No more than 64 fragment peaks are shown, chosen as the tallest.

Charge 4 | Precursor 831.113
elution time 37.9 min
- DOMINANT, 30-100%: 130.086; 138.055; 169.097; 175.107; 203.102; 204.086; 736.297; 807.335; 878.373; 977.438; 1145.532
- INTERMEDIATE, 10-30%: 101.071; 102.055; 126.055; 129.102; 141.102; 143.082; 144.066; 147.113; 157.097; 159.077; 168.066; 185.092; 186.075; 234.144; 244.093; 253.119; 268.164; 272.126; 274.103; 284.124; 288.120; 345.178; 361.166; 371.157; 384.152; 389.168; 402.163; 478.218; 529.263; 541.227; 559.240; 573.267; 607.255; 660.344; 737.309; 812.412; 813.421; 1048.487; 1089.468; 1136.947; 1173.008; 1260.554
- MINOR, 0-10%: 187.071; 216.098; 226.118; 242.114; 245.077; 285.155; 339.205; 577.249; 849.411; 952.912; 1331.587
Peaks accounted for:
imm Q 101.071
imm E 102.055
y1-H2O 129.102
y1-NH3 130.086
internal PA-CO 141.102
internal AA 143.082
y1 147.113
internal TG 159.077
internal PA 169.097
a2 175.107
b2-H2O 185.092
internal GE 187.071
b2 203.102
internal QS 216.098
internal PQ 226.118
y2 234.144
b3-H2O 242.114
internal NE 244.093
internal ED 245.077
internal PAV 268.164
internal AAE 272.126
internal DSA 274.103
internal ADP 284.124
internal TGE 288.120
internal PAVA 339.205
y3-H2O 345.178
b4-H2O 371.157
b4 389.168
internal SANE 402.163
y4 478.218
b6-H2O 559.240
y11^2 573.267
b6 577.249
y5 607.255
y6 736.297
y7 807.335
y8 878.373
y9 977.438
y10 1048.487
y11 1145.532
b23^2 1173.008
y12 1260.554
y13 1331.587
Shortlist:
1) TTGETSPQAEKEDSANEQSADPAVAAEEDESK, probability 90%
Modified residues: none
Theoretical neutral mass: 3320.4288 Da
Matched intensity: 73%
Bond coverage: 15 of 31
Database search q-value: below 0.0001
Residues whose order the peaks leave open: G3-E4, T5-S6, P7-S19, D29-E30

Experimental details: The sample analysed here came from Drosophila melanogaster. Peptides were produced with trypsin as the protease. Spectra from Q Exactive, fragmentation method HCD.